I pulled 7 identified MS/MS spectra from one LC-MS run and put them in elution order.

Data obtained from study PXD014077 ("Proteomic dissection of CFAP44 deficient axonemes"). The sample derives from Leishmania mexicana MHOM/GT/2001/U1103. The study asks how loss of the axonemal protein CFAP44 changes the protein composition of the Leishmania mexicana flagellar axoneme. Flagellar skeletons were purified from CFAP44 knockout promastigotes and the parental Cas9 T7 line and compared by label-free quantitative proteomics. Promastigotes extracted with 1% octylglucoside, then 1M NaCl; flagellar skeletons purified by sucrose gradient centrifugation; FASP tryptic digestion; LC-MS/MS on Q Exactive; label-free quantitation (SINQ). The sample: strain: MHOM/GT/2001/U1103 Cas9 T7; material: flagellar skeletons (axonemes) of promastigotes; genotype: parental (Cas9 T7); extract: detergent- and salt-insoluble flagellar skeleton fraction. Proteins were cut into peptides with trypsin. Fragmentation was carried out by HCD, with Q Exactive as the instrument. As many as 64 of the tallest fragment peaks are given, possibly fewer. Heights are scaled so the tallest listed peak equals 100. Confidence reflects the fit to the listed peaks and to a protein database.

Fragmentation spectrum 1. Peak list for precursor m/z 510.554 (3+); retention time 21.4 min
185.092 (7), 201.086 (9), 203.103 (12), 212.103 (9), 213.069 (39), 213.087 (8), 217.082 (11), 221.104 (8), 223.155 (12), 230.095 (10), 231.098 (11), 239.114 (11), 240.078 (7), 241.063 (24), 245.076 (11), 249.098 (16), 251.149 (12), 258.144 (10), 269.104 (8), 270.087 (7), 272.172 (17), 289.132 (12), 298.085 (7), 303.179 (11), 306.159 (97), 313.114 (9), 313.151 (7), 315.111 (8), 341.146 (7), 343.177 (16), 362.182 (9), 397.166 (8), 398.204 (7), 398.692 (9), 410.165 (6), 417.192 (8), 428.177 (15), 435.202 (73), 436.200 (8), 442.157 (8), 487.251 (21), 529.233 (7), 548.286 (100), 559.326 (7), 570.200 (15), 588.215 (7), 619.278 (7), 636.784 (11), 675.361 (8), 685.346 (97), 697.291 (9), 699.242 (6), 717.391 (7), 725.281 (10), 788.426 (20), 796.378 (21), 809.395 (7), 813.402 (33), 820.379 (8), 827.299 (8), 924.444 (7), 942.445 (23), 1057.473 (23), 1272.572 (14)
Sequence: C(+57.02)PGGTDEQHIEMR 99%
Protein's organism: Leishmania mexicana
Precursor neutral mass: 1528.640 Da
Assignments: 212.103 int PGG; 217.082 int TD; 223.155 int HI-28; 230.095 a2; 240.078 b2-18; 245.076 int DE; 251.149 int HI; 289.132 y2-17; 306.159 y2; 313.151 int PGGT; 315.111 b3; 343.177 y5^2+; 398.204 y6-18^2+; 398.692 y6-17^2+; 417.192 y3-18; 428.177 int PGGTD; 435.202 y3; 529.233 y8^2+; 548.286 y4; 570.200 b6-18; 588.215 b6; 636.784 y11^2+; 685.346 y5; 699.242 b7-18; 796.378 y6-17; 813.402 y6; 827.299 b8-18; 924.444 y7-18; 942.445 y7; 1057.473 y8; 1272.572 y11

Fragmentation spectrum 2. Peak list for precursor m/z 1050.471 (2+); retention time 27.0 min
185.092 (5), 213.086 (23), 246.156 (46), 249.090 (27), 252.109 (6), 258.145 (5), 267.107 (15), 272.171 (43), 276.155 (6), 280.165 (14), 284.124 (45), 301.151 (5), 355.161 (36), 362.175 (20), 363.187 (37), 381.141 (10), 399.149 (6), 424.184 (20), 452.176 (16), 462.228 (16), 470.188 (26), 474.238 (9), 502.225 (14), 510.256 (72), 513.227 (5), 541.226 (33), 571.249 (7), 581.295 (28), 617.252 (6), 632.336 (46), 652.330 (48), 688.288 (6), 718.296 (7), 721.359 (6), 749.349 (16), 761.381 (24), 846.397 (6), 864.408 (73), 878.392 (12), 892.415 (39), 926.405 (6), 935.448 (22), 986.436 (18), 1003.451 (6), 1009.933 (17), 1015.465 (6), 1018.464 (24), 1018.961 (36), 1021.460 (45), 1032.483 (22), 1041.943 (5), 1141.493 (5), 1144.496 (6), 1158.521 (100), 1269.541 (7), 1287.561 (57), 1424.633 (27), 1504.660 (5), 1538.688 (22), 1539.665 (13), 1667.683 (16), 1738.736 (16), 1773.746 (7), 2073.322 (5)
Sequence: M(+15.99)TIAENHEHEMEGLSEAR 90%
Protein's organism: Leishmania mexicana
Precursor neutral mass: 2098.927 Da
Assignments: 185.092 b2-64; 246.156 y2; 249.090 b2; 252.109 int NH; 258.145 int GLS; 267.107 int HE; 362.175 b3; 462.228 y4; 502.225 y9-18^2+; 571.249 y10-17^2+; 632.336 y6; 761.381 y7; 892.415 y8; 926.405 y16^2+; 1003.451 y9-18; 1018.464 precursor-64^2+; 1018.961 precursor-64^2+ iso1; 1021.460 y9; 1041.943 precursor-17^2+; 1141.493 y10-17; 1144.496 b10-64; 1158.521 y10; 1269.541 y11-18; 1287.561 y11; 1424.633 y12; 1538.688 y13; 1667.683 y14; 1738.736 y15

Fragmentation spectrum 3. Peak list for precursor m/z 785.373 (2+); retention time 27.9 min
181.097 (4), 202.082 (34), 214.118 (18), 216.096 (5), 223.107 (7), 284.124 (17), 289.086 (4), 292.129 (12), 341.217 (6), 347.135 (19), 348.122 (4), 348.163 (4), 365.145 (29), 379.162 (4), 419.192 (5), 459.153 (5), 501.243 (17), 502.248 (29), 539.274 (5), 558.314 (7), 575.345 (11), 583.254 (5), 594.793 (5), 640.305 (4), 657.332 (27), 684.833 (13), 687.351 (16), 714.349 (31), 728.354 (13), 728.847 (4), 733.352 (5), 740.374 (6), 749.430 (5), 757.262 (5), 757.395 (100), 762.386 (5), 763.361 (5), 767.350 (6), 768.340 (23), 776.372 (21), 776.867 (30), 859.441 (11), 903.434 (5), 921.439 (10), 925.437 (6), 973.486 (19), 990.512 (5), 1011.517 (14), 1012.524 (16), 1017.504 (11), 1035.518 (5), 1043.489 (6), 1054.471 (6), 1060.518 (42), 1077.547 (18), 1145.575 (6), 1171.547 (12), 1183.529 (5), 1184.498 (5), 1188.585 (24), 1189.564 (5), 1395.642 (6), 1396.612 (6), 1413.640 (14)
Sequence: NSYQSNTAEMLRR 99%
Protein's organism: Leishmania mexicana
Precursor neutral mass: 1568.731 Da
Assignments: 202.082 b2; 347.135 b3-18; 348.122 b3-17; 365.145 b3; 379.162 int SYQ; 539.274 y9^2+; 558.314 y4-17; 575.345 y4; 594.793 y10-17^2+; 684.833 y11^2+; 687.351 y5-17; 728.354 y12^2+; 776.372 precursor-18^2+; 776.867 precursor-17^2+; 859.441 y7-17; 973.486 y8-17; 990.512 y8; 1060.518 y9-17; 1077.547 y9; 1188.585 y10-17; 1395.642 b12

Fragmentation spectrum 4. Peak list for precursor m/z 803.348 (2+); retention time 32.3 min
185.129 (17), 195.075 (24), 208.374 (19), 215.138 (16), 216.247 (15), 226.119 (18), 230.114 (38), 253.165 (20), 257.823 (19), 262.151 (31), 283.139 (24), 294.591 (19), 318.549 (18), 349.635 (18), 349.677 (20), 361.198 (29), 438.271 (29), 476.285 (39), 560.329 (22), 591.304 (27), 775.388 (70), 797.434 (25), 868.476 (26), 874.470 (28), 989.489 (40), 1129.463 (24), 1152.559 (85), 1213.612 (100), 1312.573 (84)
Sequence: TQC(+57.02)YDVM(+15.99)TDTLSR 90%
Protein's organism: Leishmania mexicana
Precursor neutral mass: 1604.681 Da
Assignments: 230.114 b2; 262.151 y2; 476.285 y4; 591.304 y5; 989.489 y9-64; 1152.559 y10-64

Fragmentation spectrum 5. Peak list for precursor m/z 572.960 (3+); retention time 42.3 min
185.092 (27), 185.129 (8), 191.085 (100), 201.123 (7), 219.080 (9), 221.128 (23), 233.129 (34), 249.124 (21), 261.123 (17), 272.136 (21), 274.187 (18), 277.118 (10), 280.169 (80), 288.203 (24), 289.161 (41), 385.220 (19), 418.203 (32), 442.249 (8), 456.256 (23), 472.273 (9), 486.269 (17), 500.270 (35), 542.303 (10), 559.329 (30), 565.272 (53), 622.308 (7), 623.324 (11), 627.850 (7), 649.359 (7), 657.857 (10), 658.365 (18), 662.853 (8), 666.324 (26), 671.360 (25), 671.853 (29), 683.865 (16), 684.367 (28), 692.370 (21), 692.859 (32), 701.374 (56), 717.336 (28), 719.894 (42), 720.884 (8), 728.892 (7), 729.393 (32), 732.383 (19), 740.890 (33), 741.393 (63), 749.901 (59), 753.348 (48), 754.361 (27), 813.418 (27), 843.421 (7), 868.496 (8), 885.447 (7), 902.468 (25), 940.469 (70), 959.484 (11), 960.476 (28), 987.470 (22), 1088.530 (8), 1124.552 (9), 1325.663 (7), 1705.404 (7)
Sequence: SMPSLEELRDERVR 90%
Protein's organism: Leishmania mexicana
Precursor neutral mass: 1715.858 Da
Assignments: 191.085 a2; 219.080 b2; 274.187 y2; 280.169 y4^2+; 385.220 int LRD; 472.273 y7^2+; 500.270 y12^3+; 542.303 y4-17; 559.329 y4; 657.857 y10^2+; 692.370 y11-18^2+; 692.859 y11-17^2+; 701.374 y11^2+; 740.890 y12-18^2+; 741.393 y12-17^2+; 749.901 y12^2+

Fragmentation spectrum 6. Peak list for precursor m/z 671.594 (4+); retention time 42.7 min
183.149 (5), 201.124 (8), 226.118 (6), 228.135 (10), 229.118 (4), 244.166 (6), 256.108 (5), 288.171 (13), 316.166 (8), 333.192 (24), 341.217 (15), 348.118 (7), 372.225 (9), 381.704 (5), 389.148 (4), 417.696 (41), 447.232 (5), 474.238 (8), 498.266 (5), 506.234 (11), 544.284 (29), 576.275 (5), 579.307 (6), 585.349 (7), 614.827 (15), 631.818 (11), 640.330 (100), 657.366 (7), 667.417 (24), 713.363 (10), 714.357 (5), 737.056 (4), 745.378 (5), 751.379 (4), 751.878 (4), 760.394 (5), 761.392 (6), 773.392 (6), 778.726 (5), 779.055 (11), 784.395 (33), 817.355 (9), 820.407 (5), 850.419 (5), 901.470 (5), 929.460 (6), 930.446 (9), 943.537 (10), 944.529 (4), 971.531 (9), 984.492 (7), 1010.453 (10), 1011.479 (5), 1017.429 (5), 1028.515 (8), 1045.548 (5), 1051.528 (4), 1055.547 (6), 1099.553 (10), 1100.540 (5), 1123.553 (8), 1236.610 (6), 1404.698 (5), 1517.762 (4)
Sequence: RAYDRGDLPIAIC(+57.02)HGSRPTVDWK 90%
Protein's organism: Leishmania mexicana
Precursor neutral mass: 2682.347 Da
Assignments: 316.166 y2-17; 333.192 y2; 417.696 b7^2+; 474.238 b8^2+; 506.234 b4; 579.307 b10^2+; 614.827 b11^2+; 745.378 y6; 751.379 b13^2+; 751.878 b13^2+ iso1; 784.395 b21^3+; 817.355 b7-17; 929.460 b8-18; 930.446 b8-17; 1028.515 y9-17; 1045.548 y9

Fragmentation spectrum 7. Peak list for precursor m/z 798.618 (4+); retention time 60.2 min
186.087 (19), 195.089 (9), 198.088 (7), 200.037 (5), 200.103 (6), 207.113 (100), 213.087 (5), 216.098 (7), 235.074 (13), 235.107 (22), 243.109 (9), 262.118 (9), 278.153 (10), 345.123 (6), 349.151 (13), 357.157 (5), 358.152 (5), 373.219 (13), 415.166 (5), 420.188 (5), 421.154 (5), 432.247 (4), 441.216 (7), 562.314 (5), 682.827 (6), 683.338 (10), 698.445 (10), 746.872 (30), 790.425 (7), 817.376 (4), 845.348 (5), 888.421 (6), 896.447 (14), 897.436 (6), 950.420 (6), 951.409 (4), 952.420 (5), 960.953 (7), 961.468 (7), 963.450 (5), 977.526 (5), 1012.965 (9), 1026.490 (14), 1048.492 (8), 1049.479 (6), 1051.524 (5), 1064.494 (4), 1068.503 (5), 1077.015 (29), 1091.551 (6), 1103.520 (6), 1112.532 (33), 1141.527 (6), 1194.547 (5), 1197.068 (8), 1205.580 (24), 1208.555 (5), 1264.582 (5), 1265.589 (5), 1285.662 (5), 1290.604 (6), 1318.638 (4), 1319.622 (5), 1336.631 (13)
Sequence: SFNAGASM(+15.99)WATMEALDRPGMPRDELYMK 99%
Protein's organism: Leishmania mexicana
Precursor neutral mass: 3190.443 Da
Assignments: 186.087 int NA; 198.088 int GAS-18; 200.103 int AGA; 207.113 a2; 216.098 int GAS; 235.074 int SM(+15.99); 235.107 b2; 243.109 int NAG; 262.118 int FN; 278.153 y2; 349.151 b3; 420.188 b4; 421.154 int SM(+15.99)W; 441.216 y3; 683.338 y5; 746.872 y12^2+; 896.447 y15^2+; 1026.490 y17^2+; 1051.524 y8; 1068.503 y18-17^2+; 1077.015 y18^2+; 1103.520 y19-18^2+; 1112.532 y19^2+; 1197.068 y20-17^2+; 1205.580 y20^2+; 1318.638 y11-18; 1319.622 y11-17; 1336.631 y11